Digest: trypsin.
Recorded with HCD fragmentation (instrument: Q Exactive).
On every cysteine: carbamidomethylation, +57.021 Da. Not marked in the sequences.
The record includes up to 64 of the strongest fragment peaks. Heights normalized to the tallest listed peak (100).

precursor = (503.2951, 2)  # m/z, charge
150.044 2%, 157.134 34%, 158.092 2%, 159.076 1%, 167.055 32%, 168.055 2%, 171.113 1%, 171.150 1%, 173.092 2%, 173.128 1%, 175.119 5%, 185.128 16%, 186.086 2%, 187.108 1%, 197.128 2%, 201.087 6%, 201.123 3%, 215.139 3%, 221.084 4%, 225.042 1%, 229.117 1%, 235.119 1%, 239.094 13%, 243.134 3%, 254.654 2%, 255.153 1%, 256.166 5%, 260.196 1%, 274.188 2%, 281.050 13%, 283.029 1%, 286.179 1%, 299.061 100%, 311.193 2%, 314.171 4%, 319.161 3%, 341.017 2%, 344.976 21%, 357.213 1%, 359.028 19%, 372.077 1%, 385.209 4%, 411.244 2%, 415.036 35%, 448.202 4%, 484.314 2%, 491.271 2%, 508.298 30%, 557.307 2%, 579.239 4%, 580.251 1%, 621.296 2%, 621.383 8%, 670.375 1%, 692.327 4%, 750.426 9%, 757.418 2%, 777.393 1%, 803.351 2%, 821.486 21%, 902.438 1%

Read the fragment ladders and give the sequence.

The precursor ion at m/z 503.2951 carries charge 2+, so its neutral mass is 1004.576 Da.

y series | from C-terminus | start H2O + H+ (19.018):
y1 175.119: +156.101 = R
y2 274.188: +99.069 = V
y3 411.244: +137.056 = H
y4 508.298: +97.054 = P
y5 621.383: +113.085 = L/I
y6 750.426: +129.043 = E
Beyond the last y ion, up to the whole peptide (MH+): 255.16 = maybe R + V; order not shown

b ions, from the N-terminus, starting at a proton (1.007):
b2 185.128: +184.121 = maybe A + L/I; order not shown
b3 256.166: +71.038 = A
b4 385.209: +129.043 = E

Partial sequence: <184.121>AELPHVR. Leu and Ile weigh the same, so both are written L.

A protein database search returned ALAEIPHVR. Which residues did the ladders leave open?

184.121: AL, 184.121 by calculation
Its calculated mass is 1004.577 Da, and the precursor gives 1004.576.

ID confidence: near certain, 99%
Fragment assignments:
157.134: a_2+
508.298: y_4+
185.128: b_2+
750.426: y_6+
621.383: y_5+
256.166: b_3+
175.119: y_1+
314.171: int. LAE
385.209: b_4+
274.188: y_2+
158.092: y_1-NH3+
491.271: y_4-NH3+
311.193: y_5++
254.654: y_4++
411.244: y_3+
357.213: a_4+